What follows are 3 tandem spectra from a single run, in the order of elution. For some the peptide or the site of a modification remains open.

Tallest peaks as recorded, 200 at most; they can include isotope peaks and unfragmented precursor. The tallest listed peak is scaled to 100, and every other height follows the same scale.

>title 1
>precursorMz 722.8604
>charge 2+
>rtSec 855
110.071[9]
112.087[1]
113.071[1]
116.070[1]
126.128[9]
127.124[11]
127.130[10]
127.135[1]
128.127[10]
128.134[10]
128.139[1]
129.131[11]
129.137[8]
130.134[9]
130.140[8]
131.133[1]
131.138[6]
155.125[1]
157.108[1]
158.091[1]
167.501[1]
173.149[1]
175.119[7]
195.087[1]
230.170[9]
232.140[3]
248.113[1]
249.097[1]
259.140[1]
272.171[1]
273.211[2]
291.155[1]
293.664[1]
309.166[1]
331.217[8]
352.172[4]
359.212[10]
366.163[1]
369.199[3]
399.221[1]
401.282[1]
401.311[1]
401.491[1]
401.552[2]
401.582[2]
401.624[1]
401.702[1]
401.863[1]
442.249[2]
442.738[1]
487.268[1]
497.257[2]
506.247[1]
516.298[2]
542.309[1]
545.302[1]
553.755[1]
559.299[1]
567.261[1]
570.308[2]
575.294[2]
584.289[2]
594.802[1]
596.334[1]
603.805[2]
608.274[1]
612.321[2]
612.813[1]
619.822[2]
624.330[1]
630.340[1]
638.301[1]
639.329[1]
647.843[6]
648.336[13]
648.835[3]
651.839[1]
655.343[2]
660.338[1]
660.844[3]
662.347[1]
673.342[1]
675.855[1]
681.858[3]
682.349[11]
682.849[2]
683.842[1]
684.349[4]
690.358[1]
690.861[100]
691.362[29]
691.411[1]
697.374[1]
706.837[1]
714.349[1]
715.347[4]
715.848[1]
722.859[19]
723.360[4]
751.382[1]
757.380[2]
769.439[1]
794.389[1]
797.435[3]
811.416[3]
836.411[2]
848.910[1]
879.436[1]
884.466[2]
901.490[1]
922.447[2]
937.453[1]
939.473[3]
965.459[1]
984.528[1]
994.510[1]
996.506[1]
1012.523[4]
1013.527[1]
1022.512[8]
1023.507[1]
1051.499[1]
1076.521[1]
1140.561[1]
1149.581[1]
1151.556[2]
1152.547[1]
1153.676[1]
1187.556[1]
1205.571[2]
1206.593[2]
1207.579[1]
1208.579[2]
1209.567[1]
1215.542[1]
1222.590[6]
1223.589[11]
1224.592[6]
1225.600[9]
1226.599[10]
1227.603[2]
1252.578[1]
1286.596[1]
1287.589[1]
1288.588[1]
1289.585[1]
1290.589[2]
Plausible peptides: {"[TMT6plex]-EM[Oxidation]QNLSQHGR": 0.99}
Error: -2.0 ppm
Peak labels:
690.861  prec-CH4SO++
691.362  prec-CH4SO++ iso1
722.859  prec++
129.131  reporter ion
127.124  reporter ion
127.130  reporter ion
128.127  reporter ion
128.134  reporter ion
359.212  b1
126.128  reporter ion
230.170  whole tag
130.134  reporter ion
110.071  immonium H
129.137  reporter ion
331.217  a1
1022.512  y9-CH4SO
130.140  reporter ion
175.119  y1
131.138  reporter ion
1012.523  b7-CH4SO
684.349  b4-CH4SO
723.360  prec++ iso1
352.172  y3-NH3
232.140  y2
797.435  b5-CH4SO
369.199  y3
939.473  y8
811.416  y7
884.466  b6-CH4SO
570.308  b3-CH4SO
497.257  y4
584.289  y5
442.249  b2-CH4SO
922.447  y8-NH3
567.261  y5-NH3
794.389  y7-NH3
112.087  immonium R-NH3
157.108  y1-H2O
1023.507  y9-CH4SO iso1
158.091  y1-NH3
1076.521  b7
1013.527  b7-CH4SO iso1
714.349  prec-NH3++
697.374  y6
128.139  reporter ion
1149.581  b8-CH4SO
127.135  reporter ion
506.247  b2
131.133  reporter ion

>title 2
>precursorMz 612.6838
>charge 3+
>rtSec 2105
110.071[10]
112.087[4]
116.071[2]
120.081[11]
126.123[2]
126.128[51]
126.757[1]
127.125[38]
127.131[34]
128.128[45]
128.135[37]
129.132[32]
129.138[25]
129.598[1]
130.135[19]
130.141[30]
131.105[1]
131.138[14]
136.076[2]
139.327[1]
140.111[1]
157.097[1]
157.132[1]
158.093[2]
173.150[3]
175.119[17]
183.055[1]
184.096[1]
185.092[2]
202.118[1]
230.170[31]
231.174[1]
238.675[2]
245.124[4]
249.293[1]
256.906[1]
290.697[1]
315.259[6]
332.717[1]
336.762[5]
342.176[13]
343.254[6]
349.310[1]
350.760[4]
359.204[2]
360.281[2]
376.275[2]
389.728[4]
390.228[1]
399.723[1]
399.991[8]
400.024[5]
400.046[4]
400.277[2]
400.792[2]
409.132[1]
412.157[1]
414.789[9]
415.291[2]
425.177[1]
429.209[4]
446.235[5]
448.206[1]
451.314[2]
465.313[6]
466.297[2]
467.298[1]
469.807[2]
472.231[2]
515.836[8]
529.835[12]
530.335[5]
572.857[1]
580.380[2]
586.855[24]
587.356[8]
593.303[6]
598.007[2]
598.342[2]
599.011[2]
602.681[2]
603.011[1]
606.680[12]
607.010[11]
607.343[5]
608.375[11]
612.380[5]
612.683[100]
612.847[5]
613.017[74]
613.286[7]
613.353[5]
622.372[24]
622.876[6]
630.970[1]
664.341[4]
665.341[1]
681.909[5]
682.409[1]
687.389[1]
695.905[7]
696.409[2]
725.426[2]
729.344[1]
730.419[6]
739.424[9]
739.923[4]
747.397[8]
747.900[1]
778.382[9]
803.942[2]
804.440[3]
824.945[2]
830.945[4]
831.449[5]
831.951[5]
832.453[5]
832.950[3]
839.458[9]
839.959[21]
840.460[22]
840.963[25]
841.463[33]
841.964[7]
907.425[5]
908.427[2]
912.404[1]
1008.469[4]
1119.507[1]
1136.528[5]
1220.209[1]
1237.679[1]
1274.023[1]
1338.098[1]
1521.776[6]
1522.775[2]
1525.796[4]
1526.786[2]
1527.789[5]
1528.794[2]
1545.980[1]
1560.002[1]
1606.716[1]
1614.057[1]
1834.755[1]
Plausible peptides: {"[TMT6plex]-LK[TMT6plex]QTENAFSPSR": 0.99}
Error: -0.6 ppm
Peak labels:
612.683  prec+++
613.017  prec+++ iso1
126.128  reporter ion
128.128  reporter ion
127.125  reporter ion
128.135  reporter ion
127.131  reporter ion
129.132  reporter ion
230.170  whole tag
130.141  reporter ion
129.138  reporter ion
586.855  b6++
622.372  b7++
130.135  reporter ion
175.119  y1
131.138  reporter ion
342.176  y3-NH3
606.680  prec-H2O+++
529.835  b5++
607.010  prec-H2O+++ iso1
120.081  immonium F
414.789  b3++
778.382  y7
739.424  b9++
747.397  y11++
587.356  b6++ iso1
695.905  b8++
622.876  b7++ iso1
343.254  b1
730.419  b9-H2O++
465.313  b4++
593.303  y5
315.259  a1
607.343  prec-H2O+++ iso2
1136.528  y10
446.235  y4
613.353  prec+++ iso2
530.335  b5++ iso1
907.425  y8
245.124  y2-NH3
1008.469  y9
739.923  b9++ iso1
429.209  y4-NH3
664.341  y6
112.087  immonium R-NH3
350.760  b2++
185.092  internal-SP
696.409  b8++ iso1
415.291  b3++ iso1
158.093  y1-NH3
359.204  y3
908.427  y8 iso1
126.123  reporter ion
747.900  y11++ iso1
687.389  b8-NH3++
1119.507  y10-NH3
231.174  whole tag iso1
665.341  y6 iso1
157.097  internal-SP-CO

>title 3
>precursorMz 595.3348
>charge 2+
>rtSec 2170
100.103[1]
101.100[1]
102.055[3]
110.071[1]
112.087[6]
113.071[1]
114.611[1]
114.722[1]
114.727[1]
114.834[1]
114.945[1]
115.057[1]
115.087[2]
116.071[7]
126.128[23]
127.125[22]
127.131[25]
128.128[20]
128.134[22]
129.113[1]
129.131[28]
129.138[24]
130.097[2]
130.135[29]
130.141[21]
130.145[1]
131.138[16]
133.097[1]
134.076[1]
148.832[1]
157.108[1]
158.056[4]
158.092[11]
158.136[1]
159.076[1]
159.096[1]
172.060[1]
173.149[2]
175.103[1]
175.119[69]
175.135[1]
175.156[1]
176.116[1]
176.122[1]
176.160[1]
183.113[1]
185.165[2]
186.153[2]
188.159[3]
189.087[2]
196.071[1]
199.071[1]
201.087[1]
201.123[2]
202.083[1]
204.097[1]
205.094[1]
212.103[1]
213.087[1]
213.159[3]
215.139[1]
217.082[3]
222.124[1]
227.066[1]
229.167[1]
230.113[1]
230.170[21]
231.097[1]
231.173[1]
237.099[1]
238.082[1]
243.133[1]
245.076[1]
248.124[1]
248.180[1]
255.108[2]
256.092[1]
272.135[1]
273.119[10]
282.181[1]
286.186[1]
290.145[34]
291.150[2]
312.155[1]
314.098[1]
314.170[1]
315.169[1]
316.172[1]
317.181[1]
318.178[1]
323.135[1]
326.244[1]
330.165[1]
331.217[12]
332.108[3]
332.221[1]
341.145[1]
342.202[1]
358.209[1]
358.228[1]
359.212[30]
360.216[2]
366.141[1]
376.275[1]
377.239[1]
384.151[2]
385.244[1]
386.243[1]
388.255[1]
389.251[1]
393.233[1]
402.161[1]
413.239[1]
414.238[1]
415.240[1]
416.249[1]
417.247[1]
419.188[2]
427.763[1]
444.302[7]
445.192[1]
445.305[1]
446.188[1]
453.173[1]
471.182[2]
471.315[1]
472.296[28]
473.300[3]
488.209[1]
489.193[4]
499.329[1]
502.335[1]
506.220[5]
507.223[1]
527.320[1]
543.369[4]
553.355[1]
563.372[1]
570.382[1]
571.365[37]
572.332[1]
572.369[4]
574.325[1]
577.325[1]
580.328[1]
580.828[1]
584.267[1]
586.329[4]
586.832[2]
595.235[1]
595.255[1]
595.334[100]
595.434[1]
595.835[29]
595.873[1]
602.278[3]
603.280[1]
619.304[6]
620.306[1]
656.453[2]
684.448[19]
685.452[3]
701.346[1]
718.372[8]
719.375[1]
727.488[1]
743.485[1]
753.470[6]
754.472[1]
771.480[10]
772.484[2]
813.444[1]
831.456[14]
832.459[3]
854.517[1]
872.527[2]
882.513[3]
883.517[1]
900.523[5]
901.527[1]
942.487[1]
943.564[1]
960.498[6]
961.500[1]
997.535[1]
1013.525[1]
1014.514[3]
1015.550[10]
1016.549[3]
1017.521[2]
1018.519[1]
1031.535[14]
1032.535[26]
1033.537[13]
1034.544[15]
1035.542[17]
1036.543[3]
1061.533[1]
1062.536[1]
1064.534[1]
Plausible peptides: {"[TMT6plex]-EIVLSEDR": 0.80, "[TMT6plex]-ELVLSEDR": 0.20}
These differ only by I and L, which have the same mass.
Peak labels (first sequence):
595.334  prec++
175.119  y1
571.365  b3
290.145  y2
359.212  b1
130.135  reporter ion
595.835  prec++ iso1
472.296  b2
129.131  reporter ion
127.131  reporter ion
129.138  reporter ion
126.128  reporter ion
127.125  reporter ion
128.134  reporter ion
230.170  whole tag
130.141  reporter ion
128.128  reporter ion
684.448  b4
131.138  reporter ion
831.456  y7
331.217  a1
158.092  y1-NH3
273.119  y2-NH3
771.480  b5
1015.550  b7
718.372  y6
444.302  a2
619.304  y5
112.087  immonium R-NH3
753.470  b5-H2O
900.523  b6
506.220  y4
572.369  b3 iso1
543.369  a3
586.329  prec-H2O++
489.193  y4-NH3
213.159  internal-IV
102.055  immonium E
1016.549  b7 iso1
882.513  b6-H2O
832.459  y7 iso1
685.452  b4 iso1
473.300  b2 iso1
217.082  internal-SE
332.108  internal-SED
602.278  y5-NH3
185.165  internal-IV-CO
656.453  a4
872.527  a6
772.484  b5 iso1
291.150  y2 iso1
586.832  prec-H2O++ iso1
360.216  b1 iso1
201.123  internal-LS
189.087  internal-SE-CO
419.188  y3
157.108  y1-H2O
402.161  y3-NH3
901.527  b6 iso1
183.113  internal-LS-H2O
445.192  internal-LSED
743.485  a5
719.375  y6 iso1
199.071  internal-SE-H2O
227.066  internal-ED-H2O
997.535  b7-H2O
701.346  y6-NH3
620.306  y5 iso1
272.135  y2-H2O
488.209  y4-H2O
312.155  internal-LSE-H2O
883.517  b6-H2O iso1
754.472  b5-H2O iso1
129.113  immonium R
445.305  a2 iso1
231.173  whole tag iso1
326.244  internal-IVL
603.280  y5-NH3 iso1
332.221  a1 iso1
314.098  internal-SED-H2O
553.355  b3-H2O
330.165  internal-LSE
130.145  reporter ion
813.444  y7-H2O
507.223  y4 iso1
159.096  y1-NH3 iso1
245.076  internal-ED

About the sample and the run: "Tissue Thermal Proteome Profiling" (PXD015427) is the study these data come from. The sample was obtained from Rattus norvegicus. Proteins were digested with trypsin. Mass spectrometer Q Exactive, fragmentation HCD.